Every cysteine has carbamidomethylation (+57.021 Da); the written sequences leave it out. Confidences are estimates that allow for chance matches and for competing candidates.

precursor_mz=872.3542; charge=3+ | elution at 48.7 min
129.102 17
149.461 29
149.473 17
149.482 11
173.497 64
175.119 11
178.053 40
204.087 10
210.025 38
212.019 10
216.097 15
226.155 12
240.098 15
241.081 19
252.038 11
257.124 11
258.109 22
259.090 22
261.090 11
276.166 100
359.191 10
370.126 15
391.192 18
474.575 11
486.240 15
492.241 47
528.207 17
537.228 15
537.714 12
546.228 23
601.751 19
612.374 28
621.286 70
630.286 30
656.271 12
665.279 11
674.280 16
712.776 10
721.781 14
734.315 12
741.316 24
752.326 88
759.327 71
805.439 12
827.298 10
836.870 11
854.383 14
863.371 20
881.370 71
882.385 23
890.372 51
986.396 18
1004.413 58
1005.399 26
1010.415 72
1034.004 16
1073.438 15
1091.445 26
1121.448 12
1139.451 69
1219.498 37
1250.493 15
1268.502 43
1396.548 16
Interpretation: ESRQEEMNSQQEEEEMETDTR (99%)
Modified residues: none | Calculated mass: 2614.0395 Da | Intensity explained: 68% | Bond coverage: 16 of 20 | Taxon: Mus musculus | Neutral mass: 2614.041 Da | Order not fixed by the main ion series: E1-E5
Assignments:
175.119: y1
276.166: y2
391.192: y3
492.241: y4
621.286: y5
752.326: y6
881.370: y7
1010.415: y8
1139.451: y9
1268.502: y10
1396.548: y11
630.286: b5
759.327: b6
890.372: b7
1004.413: b8
1091.445: b9
546.228: b9++
1219.498: b10
674.280: b11++
734.315: y6-H2O
863.371: y7-H2O
1121.448: y9-H2O
1250.493: y10-H2O
741.316: b6-H2O
986.396: b8-H2O
1073.438: b9-H2O
537.228: b9-H2O++
537.714: b9-NH3++
601.751: b10-NH3++
665.279: b11-H2O++
216.097: SQ internal
240.098: QE-H2O internal
257.124: QQ internal
258.109: QE internal
261.090: EM internal

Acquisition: The sample analysed here came from Mus musculus. The enzyme used for digestion was trypsin. Fragmentation by HCD; spectra measured on Orbitrap Fusion Lumos.